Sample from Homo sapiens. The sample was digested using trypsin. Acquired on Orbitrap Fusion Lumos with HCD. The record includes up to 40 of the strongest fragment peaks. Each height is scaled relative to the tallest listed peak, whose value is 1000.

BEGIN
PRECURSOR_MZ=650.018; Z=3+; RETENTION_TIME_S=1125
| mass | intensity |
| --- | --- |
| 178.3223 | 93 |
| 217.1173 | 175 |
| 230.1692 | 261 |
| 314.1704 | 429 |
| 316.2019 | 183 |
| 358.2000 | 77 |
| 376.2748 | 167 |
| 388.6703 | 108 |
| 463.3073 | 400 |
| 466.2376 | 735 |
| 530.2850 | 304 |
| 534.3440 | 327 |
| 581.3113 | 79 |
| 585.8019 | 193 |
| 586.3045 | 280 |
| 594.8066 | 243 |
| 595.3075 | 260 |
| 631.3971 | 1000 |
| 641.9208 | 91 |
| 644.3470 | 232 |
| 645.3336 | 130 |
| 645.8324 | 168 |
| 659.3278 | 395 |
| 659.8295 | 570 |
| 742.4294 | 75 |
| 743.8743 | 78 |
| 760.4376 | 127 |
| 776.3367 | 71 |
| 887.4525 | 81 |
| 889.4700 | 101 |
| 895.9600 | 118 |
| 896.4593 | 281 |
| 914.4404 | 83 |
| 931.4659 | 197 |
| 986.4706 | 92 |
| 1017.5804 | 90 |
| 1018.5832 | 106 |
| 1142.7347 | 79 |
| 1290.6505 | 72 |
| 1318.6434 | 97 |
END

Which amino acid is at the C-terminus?
Lysine, written K.

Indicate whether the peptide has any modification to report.
Yep: a TMT 6/10/11-plex tag on K7 and a TMT 6/10/11-plex tag on K13.

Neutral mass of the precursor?
Subtract 1.00728 from the m/z and multiply the result by 3: 1947.032 Da.

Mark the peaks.
631.3971 (y4); 659.8295 (b9²⁺ 13C); 463.3073 (y2); 659.3278 (b9²⁺); 534.3440 (y3); 530.2850 (b7²⁺); 586.3045 (b8-H2O²⁺ 13C); 230.1692 (tag ion); 595.3075 (b8²⁺ 13C); 594.8066 (b8²⁺); 644.3470 (precursor-NH3³⁺); 585.8019 (b8-H2O²⁺); 316.2019 (y4²⁺); 376.2748 (y1); 760.4376 (y5); 742.4294 (y5-H2O)

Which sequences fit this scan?
* AREETDK[TMT6plex]EEPASK[TMT6plex] | 99%

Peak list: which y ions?
y1, y2, y3, y4 and y5.

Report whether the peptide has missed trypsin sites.
missed=2; after R2 and K7.